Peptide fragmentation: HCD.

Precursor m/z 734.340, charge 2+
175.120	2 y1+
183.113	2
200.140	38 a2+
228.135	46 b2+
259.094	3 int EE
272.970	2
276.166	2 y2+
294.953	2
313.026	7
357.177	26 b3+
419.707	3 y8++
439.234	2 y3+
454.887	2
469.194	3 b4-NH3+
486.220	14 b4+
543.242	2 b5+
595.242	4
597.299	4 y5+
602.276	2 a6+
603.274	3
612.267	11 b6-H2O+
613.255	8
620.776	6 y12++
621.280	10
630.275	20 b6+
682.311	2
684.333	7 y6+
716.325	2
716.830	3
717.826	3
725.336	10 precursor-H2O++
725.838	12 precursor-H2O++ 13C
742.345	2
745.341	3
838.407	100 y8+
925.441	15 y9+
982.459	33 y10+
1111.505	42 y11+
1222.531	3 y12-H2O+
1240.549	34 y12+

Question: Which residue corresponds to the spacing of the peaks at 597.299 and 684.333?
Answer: The residue matching the gap of 87.034 is serine (S), residue mass 87.032.

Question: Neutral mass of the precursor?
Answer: The calculation (m/z − 1.00728) × 2 returns 1466.665 Da.

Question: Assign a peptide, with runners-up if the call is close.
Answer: NLEEGSPGSGTYTR
Posterior probability: 99%